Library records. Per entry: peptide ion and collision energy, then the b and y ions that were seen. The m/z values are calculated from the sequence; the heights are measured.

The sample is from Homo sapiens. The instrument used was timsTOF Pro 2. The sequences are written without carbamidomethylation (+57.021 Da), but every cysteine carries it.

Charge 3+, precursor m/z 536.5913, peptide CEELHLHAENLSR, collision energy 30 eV
m/z: 375.235 | I: 35.4 | ion: y3; m/z: 413.712 | I: 60.0 | ion: y7++; m/z: 419.123 | I: 56.6 | ion: b3;
m/z: 470.254 | I: 76.0 | ion: y8++; m/z: 489.278 | I: 57.7 | ion: y4; m/z: 538.783 | I: 52.6 | ion: y9++;
m/z: 595.325 | I: 66.8 | ion: y10++; m/z: 669.266 | I: 28.0 | ion: b5; m/z: 689.358 | I: 79.4 | ion: y6;
m/z: 724.368 | I: 100.0 | ion: y12++; m/z: 826.417 | I: 96.0 | ion: y7; m/z: 939.501 | I: 59.4 | ion: y8

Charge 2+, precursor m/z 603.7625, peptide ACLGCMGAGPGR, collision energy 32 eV
m/z: 386.215 | I: 62.4 | ion: y4; m/z: 457.252 | I: 87.1 | ion: y5; m/z: 514.273 | I: 100.0 | ion: y6;
m/z: 645.314 | I: 70.3 | ion: y7; m/z: 805.344 | I: 33.7 | ion: y8; m/z: 862.366 | I: 83.2 | ion: y9;
m/z: 878.332 | I: 92.1 | ion: b9; m/z: 975.450 | I: 98.0 | ion: y10

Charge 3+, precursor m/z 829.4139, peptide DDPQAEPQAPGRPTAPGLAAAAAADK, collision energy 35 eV
m/z: 262.140 | I: 35.6 | ion: y2; m/z: 456.173 | I: 20.1 | ion: b4; m/z: 527.210 | I: 38.2 | ion: b5;
m/z: 617.325 | I: 41.1 | ion: y7; m/z: 656.252 | I: 38.8 | ion: b6; m/z: 753.305 | I: 22.4 | ion: b7;
m/z: 767.920 | I: 29.3 | ion: y17++; m/z: 803.439 | I: 2.6 | ion: y18++; m/z: 881.364 | I: 30.7 | ion: b8;
m/z: 915.995 | I: 39.4 | ion: y20++; m/z: 952.401 | I: 31.9 | ion: b9; m/z: 955.521 | I: 28.7 | ion: y11;
m/z: 970.977 | I: 21.6 | ion: b20++; m/z: 980.516 | I: 100.0 | ion: y21++; m/z: 1016.035 | I: 22.1 | ion: y22++;
m/z: 1128.590 | I: 30.5 | ion: y24++; m/z: 1224.658 | I: 23.0 | ion: y14

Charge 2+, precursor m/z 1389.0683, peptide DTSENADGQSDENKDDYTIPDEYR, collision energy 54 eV
m/z: 679.305 | I: 39.0 | ion: y5; m/z: 733.263 | I: 100.0 | ion: b7; m/z: 792.389 | I: 56.5 | ion: y6;
m/z: 1056.500 | I: 44.2 | ion: y8; m/z: 1171.527 | I: 39.0 | ion: y9; m/z: 1286.554 | I: 20.1 | ion: y10

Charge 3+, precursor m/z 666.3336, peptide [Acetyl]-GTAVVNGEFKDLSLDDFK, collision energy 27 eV
m/z: 294.181 | I: 53.5 | ion: y2; m/z: 371.193 | I: 60.0 | ion: b4; m/z: 523.269 | I: 44.5 | ion: b10++;
m/z: 524.235 | I: 56.7 | ion: y4; m/z: 580.783 | I: 62.8 | ion: b11++; m/z: 614.316 | I: 66.9 | ion: y10++;
m/z: 637.319 | I: 73.5 | ion: y5; m/z: 637.325 | I: 64.5 | ion: b12++; m/z: 680.841 | I: 100.0 | ion: b13++;
m/z: 724.351 | I: 80.0 | ion: y6; m/z: 837.435 | I: 38.0 | ion: y7; m/z: 952.462 | I: 80.0 | ion: y8;
m/z: 1045.531 | I: 45.7 | ion: b10; m/z: 1160.558 | I: 41.6 | ion: b11; m/z: 1273.642 | I: 27.3 | ion: b12

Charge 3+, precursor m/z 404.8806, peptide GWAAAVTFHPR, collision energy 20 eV
m/z: 244.108 | I: 29.5 | ion: b2; m/z: 272.172 | I: 21.9 | ion: y2; m/z: 315.145 | I: 18.4 | ion: b3;
m/z: 329.177 | I: 23.2 | ion: y5++; m/z: 378.711 | I: 21.8 | ion: y6++; m/z: 386.182 | I: 11.4 | ion: b4;
m/z: 409.231 | I: 32.2 | ion: y3; m/z: 414.230 | I: 25.6 | ion: y7++; m/z: 449.748 | I: 42.3 | ion: y8++;
m/z: 485.267 | I: 52.0 | ion: y9++; m/z: 556.288 | I: 11.1 | ion: b6; m/z: 556.299 | I: 18.7 | ion: y4;
m/z: 657.336 | I: 28.2 | ion: b7; m/z: 657.347 | I: 100.0 | ion: y5; m/z: 756.415 | I: 41.5 | ion: y6;
m/z: 827.452 | I: 18.8 | ion: y7; m/z: 898.489 | I: 8.0 | ion: y8

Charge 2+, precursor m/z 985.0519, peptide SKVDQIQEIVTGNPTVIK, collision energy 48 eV
m/z: 260.197 | I: 57.2 | ion: y2; m/z: 359.265 | I: 34.9 | ion: y3; m/z: 430.230 | I: 39.8 | ion: b4;
m/z: 557.366 | I: 65.4 | ion: y5; m/z: 558.288 | I: 36.4 | ion: b5; m/z: 671.372 | I: 65.4 | ion: b6;
m/z: 671.409 | I: 24.2 | ion: y6; m/z: 728.430 | I: 28.2 | ion: y7; m/z: 799.431 | I: 45.0 | ion: b7;
m/z: 829.478 | I: 40.1 | ion: y8; m/z: 928.473 | I: 25.3 | ion: b8; m/z: 928.546 | I: 100.0 | ion: y9;
m/z: 1041.557 | I: 16.4 | ion: b9; m/z: 1170.673 | I: 62.5 | ion: y11; m/z: 1241.674 | I: 24.9 | ion: b11;
m/z: 1298.695 | I: 30.9 | ion: b12; m/z: 1298.731 | I: 33.1 | ion: y12; m/z: 1539.874 | I: 23.4 | ion: y14

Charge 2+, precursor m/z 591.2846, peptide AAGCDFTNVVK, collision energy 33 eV
m/z: 345.250 | I: 32.3 | ion: y3; m/z: 360.134 | I: 40.6 | ion: b4; m/z: 459.293 | I: 64.1 | ion: y4;
m/z: 475.161 | I: 58.8 | ion: b5; m/z: 560.340 | I: 74.1 | ion: y5; m/z: 707.409 | I: 86.5 | ion: y6;
m/z: 822.436 | I: 100.0 | ion: y7; m/z: 837.320 | I: 41.8 | ion: b8; m/z: 936.388 | I: 48.8 | ion: b9;
m/z: 982.466 | I: 86.5 | ion: y8; m/z: 1035.456 | I: 51.2 | ion: b10; m/z: 1039.488 | I: 54.1 | ion: y9;
m/z: 1110.525 | I: 43.5 | ion: y10

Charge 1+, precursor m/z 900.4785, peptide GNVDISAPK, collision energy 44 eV
m/z: 244.166 | I: 77.3 | ion: y2; m/z: 402.235 | I: 69.5 | ion: y4; m/z: 499.251 | I: 100.0 | ion: b5;
m/z: 515.319 | I: 90.8 | ion: y5; m/z: 586.283 | I: 44.7 | ion: b6; m/z: 630.346 | I: 34.7 | ion: y6;
m/z: 657.320 | I: 19.9 | ion: b7

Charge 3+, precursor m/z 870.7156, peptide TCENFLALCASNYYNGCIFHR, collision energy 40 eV
m/z: 262.086 | I: 66.5 | ion: b2; m/z: 391.128 | I: 73.7 | ion: b3; m/z: 572.330 | I: 50.3 | ion: y4;
m/z: 652.240 | I: 37.4 | ion: b5; m/z: 715.817 | I: 52.5 | ion: y11++; m/z: 732.361 | I: 31.8 | ion: y5;
m/z: 765.324 | I: 43.6 | ion: b6; m/z: 789.382 | I: 86.6 | ion: y6; m/z: 831.351 | I: 100.0 | ion: y13++;
m/z: 836.361 | I: 38.5 | ion: b7; m/z: 887.893 | I: 58.6 | ion: y14++; m/z: 903.425 | I: 56.4 | ion: y7;
m/z: 923.412 | I: 61.5 | ion: y15++; m/z: 979.954 | I: 96.6 | ion: y16++; m/z: 1066.489 | I: 53.6 | ion: y8;
m/z: 1110.509 | I: 42.5 | ion: y18++; m/z: 1175.031 | I: 48.0 | ion: y19++; m/z: 1180.513 | I: 36.3 | ion: b10;
m/z: 1229.552 | I: 30.7 | ion: y9; m/z: 1430.627 | I: 46.9 | ion: y11; m/z: 1501.664 | I: 39.7 | ion: y12

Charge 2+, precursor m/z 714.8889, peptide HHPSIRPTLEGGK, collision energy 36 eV
m/z: 275.125 | I: 61.7 | ion: b2; m/z: 503.282 | I: 100.0 | ion: y5; m/z: 701.383 | I: 73.9 | ion: y7;
m/z: 970.568 | I: 37.4 | ion: y9; m/z: 1057.600 | I: 66.1 | ion: y10; m/z: 1154.653 | I: 56.5 | ion: y11;
m/z: 1291.712 | I: 38.3 | ion: y12

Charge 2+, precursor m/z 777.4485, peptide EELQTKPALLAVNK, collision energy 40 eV
m/z: 259.092 | I: 100.0 | ion: b2; m/z: 431.261 | I: 31.3 | ion: y4; m/z: 601.283 | I: 74.2 | ion: b5;
m/z: 825.519 | I: 64.2 | ion: y8; m/z: 1010.552 | I: 4.5 | ion: b9; m/z: 1123.636 | I: 30.3 | ion: b10

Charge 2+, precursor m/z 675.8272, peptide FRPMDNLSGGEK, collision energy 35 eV
m/z: 276.155 | I: 91.5 | ion: y2; m/z: 304.177 | I: 71.3 | ion: b2; m/z: 333.177 | I: 58.5 | ion: y3;
m/z: 390.198 | I: 19.5 | ion: y4; m/z: 477.230 | I: 34.8 | ion: y5; m/z: 532.270 | I: 50.6 | ion: b4;
m/z: 590.314 | I: 51.8 | ion: y6; m/z: 647.297 | I: 86.6 | ion: b5; m/z: 704.357 | I: 100.0 | ion: y7;
m/z: 761.340 | I: 14.0 | ion: b6; m/z: 874.424 | I: 36.6 | ion: b7; m/z: 950.425 | I: 15.2 | ion: y9;
m/z: 961.456 | I: 71.3 | ion: b8; m/z: 1018.477 | I: 82.3 | ion: b9; m/z: 1047.478 | I: 64.0 | ion: y10;
m/z: 1075.499 | I: 84.8 | ion: b10; m/z: 1204.542 | I: 47.6 | ion: b11